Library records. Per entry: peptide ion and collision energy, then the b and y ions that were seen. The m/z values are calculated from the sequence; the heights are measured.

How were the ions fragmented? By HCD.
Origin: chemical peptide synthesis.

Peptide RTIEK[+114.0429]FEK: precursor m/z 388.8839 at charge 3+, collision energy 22
'147.1128','46' y1
'212.1155','2' y3++
'250.6450','5' b4++
'276.1554','33' y2
'333.1845','13' y4++
'371.2401','100' b3
'371.7140','27' b5++
'397.7058','5' y5++
'423.2238','92' y3
'445.2481','12' b6++
'454.2478','2' y6++
'500.2827','51' b4
'509.7694','17' b7++
'665.3617','46' y4
'742.4206','11' b5
'794.4043','14' y5
'889.4890','2' b6

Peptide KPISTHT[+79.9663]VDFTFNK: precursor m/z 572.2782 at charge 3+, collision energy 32
'147.1128','89' y1
'226.1550','32' b2
'261.1557','84' y2
'332.6925','22' b6++
'339.2391','19' b3
'408.2242','41' y3
'423.1995','16' b7++
'509.2718','35' y4
'527.3188','22' b5
'530.2472','22' b9++
'656.3402','57' y5
'664.3777','24' b6
'688.7977','32' y11++
'771.3672','100' y6
'784.8609','19' b13++
'793.8661','65' y13++
'870.4356','46' y7

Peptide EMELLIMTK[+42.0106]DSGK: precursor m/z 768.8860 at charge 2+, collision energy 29
'204.1343','3' y2
'261.0904','16' b2
'291.1663','8' y3
'390.1329','34' b3
'406.1932','12' y4
'503.2170','20' b4
'576.2988','14' y5
'616.3011','16' b5
'677.3464','37' y6
'729.3851','4' b6
'808.3869','93' y7
'921.4710','100' y8
'1034.5551','57' y9
'1147.6392','21' y10
'1276.6818','16' y11

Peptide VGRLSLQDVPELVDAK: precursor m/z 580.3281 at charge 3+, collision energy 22
'218.1499','5' y2
'333.1768','2' y3
'377.7321','8' b7++
'386.2160','72' y7++
'432.2453','2' y4
'435.2456','65' b8++
'435.7502','29' y8++
'484.7798','41' b9++
'533.3062','1' b10++
'545.3293','3' y5
'557.2930','2' y10++
'626.3984','4' b6
'654.3695','1' b12++
'674.3719','3' y6
'754.4570','4' b7
'771.4247','100' y7
'869.4839','27' b8
'870.4931','12' y8
'968.5524','24' b9
'985.5201','7' y9

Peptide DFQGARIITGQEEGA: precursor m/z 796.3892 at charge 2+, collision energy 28
'147.0764','22' y2
'263.1026','11' b2
'276.1190','16' y3
'391.1612','13' b3
'405.1616','8' y4
'448.1827','4' b4
'501.7720','5' b9++
'533.2202','5' y5
'590.2416','12' y6
'594.3120','7' b11++
'658.8333','21' b12++
'675.3209','15' b6
'691.2893','19' y7
'723.3546','5' b13++
'788.4050','22' b7
'901.4890','100' b8
'1002.5367','56' b9
'1059.5582','16' b10
'1073.5586','9' y10
'1187.6167','55' b11
'1201.6172','18' y12
'1316.6593','36' b12

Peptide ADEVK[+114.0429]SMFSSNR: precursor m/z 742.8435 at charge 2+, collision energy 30
'175.1190','7' y1
'187.0713','18' b2
'289.1619','3' y2
'316.1139','41' b3
'376.1939','8' y3
'415.1823','10' b4
'463.2259','22' y4
'535.7560','14' y8++
'585.2902','13' y9++
'610.2944','24' y5
'649.8115','3' y10++
'657.3203','8' b5
'707.3250','3' y11++
'741.3348','27' y6
'744.3522','3' b6
'828.3669','100' y7
'875.3928','2' b7
'1022.4612','2' b8
'1070.5048','53' y8
'1169.5731','8' y9
'1298.6157','2' y10

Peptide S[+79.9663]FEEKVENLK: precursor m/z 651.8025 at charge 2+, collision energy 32
'147.1128','66' y1
'260.1969','27' y2
'315.0740','9' b2
'365.7265','6' y6++
'374.2398','34' y3
'430.2478','11' y7++
'444.1166','9' b3
'494.7691','19' y8++
'503.2824','49' y4
'568.3033','32' y9++
'602.3508','92' y5
'730.4457','58' y6
'800.3226','2' b6
'859.4883','100' y7
'988.5309','30' y8
'1043.4081','4' b8
'1135.5994','3' y9
'1156.4922','1' b9

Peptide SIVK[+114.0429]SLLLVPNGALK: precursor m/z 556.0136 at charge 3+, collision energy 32
'147.1128','4' y1
'201.1234','19' b2
'260.1969','3' y2
'300.1792','17' y6++
'331.2340','1' y3
'349.7134','2' y7++
'388.2554','5' y4
'542.3297','6' b4
'599.3511','100' y6
'629.3617','1' b5
'698.4196','22' y7
'742.4457','5' b6
'811.5036','15' y8
'855.5298','15' b7
'924.5877','4' y9
'968.6139','11' b8
'1037.6718','2' y10
'1124.7037','4' y11

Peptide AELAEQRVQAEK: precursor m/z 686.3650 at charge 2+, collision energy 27
'147.1128','28' y1
'201.0870','37' b2
'276.1554','18' y2
'314.1711','27' b3
'347.1925','28' y3
'385.2082','11' b4
'429.7432','5' y7++
'449.2431','1' b8++
'475.2511','10' y4
'494.2645','6' y8++
'513.2723','9' b9++
'514.2507','6' b5
'529.7831','20' y9++
'548.7909','10' b10++
'574.3195','8' y5
'586.3251','100' y10++
'613.3122','7' b11++
'650.8464','13' y11++
'730.4206','9' y6
'798.4105','9' b7
'858.4792','23' y7
'897.4789','17' b8
'987.5218','23' y8
'1025.5375','36' b9
'1058.5588','29' y9
'1096.5746','23' b10
'1171.6429','13' y10
'1225.6172','44' b11

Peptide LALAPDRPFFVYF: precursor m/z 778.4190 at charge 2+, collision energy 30
'166.0863','12' y1
'185.1284','47' b2
'298.2125','62' b3
'329.1496','82' y2
'369.2496','22' b4
'491.2794','2' b9++
'564.8137','13' b10++
'594.2979','3' y9++
'614.3478','5' b11++
'737.4304','5' b7
'975.5087','5' y7
'981.5516','8' b9
'1128.6200','30' b10
'1187.5884','100' y9
'1227.6885','78' b11
'1258.6255','27' y10
'1371.7096','8' y11
'1390.7518','5' b12

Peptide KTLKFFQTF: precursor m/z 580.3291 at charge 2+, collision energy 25
'166.0863','30' y1
'230.1499','14' b2
'267.1339','100' y2
'343.2340','18' b3
'383.2365','19' b6++
'395.1925','13' y3
'447.2658','13' b7++
'471.3289','24' b4
'497.7896','81' b8++
'542.2609','8' y4
'618.3973','19' b5
'689.3293','10' y5
'765.4658','25' b6
'817.4243','19' y6
'893.5244','76' b7
'930.5084','38' y7
'994.5720','15' b8
'1031.5560','72' y8

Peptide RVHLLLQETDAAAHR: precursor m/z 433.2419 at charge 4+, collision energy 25
'156.5926','3' y2++
'175.1190','19' y1
'192.1111','16' y3++
'197.1215','3' b3++
'227.6297','26' y4++
'253.6635','34' b4++
'263.1483','42' y5++
'310.2056','47' b5++
'312.1779','30' y2
'320.6617','14' y6++
'366.7476','32' b6++
'371.1855','22' y7++
'383.2150','79' y3
'393.2357','60' b3
'430.7769','62' b7++
'435.7068','10' y8++
'454.2521','72' y4
'495.2982','63' b8++
'499.7361','31' y9++
'506.3198','57' b4
'525.2892','45' y5
'545.8220','9' b9++
'556.2782','49' y10++
'603.3355','100' b10++
'612.8202','17' y11++
'619.4039','40' b5
'638.8541','29' b11++
'640.3162','46' y6
'674.3726','8' b12++
'732.4879','24' b6
'741.3638','25' y7
'860.5465','5' b7
'870.4064','20' y8